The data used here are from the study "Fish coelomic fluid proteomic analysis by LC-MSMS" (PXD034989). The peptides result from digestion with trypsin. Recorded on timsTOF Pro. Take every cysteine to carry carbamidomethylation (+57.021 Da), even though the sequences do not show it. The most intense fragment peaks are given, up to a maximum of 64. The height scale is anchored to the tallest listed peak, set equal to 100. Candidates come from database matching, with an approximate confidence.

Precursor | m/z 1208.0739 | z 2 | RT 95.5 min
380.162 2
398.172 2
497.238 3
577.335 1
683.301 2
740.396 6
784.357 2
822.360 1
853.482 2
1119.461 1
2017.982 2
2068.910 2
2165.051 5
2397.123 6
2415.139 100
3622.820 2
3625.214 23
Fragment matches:
b3-H2O 380.162
b3 398.172
b4 497.238
y5 577.335
b6 683.301
y6 740.396
b7 784.357
y7 853.482
b10 1119.461
y18 2017.982
b18 2068.910
y19 2165.051
precursor 2415.139
Potential peptides:
1. YSFVGETGDYNTDIIYMVLSK, probability 0.99
Mods: none; Precursor mass error: -0.8 ppm; Explained intensity: 80%; Bonds covered: 10 of 20; Protein match: Alpha-2-macroglobulin-like (LOC109108327, A0A8C1N7A8); Protein positions: 501-521